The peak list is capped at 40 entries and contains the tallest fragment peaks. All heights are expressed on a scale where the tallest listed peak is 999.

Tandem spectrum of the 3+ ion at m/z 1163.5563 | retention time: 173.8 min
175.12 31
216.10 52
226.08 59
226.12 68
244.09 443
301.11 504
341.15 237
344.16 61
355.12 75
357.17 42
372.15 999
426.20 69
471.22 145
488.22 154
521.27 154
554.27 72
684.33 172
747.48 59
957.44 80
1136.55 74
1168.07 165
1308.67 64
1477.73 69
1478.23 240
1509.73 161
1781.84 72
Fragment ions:
521.27 → y(4)
957.44 → y(8)
1781.84 → y(16)
1168.07 → y(21)^2
1509.73 → y(27)^2
244.09 → b(2) +NE
301.11 → b(3) +G
372.15 → b(4) +A
471.22 → b(5) +V
226.08 → b(2)-18
355.12 → b(4)-17
216.10 → a(2)
344.16 → a(4)
226.12 → int(PQ)
341.15 → int(PQD)
357.17 → int(EGAV)
488.22 → int(PQDF)
554.27 → int(PFAHT)
684.33 → int(PQDFPV)
Likeliest peptide: NEGAVPQDFPVPFAHTPSFVGSHITGYDNM[Oxidation]LK, probability 0.90
Chemical formula: C158H230N40O48S; Theoretical neutral mass: 3487.6507 Da; Matched intensity: 86%; Bond coverage: 8 of 31; Neutral mass: 3487.647 Da; Residues whose order the peaks leave open: N1-E2, P6-V11, P12-T16, P17-I24, T25-D28, N29-K32

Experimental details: Conditions of this sample: organism: Trichodesmium; material: colonies of mixed morphology; setting: open ocean surface, subtropical Atlantic; extract: SDS protein extract, tryptic digest. Proteolysis: trypsin. The instrument in this experiment was Q Exactive HF.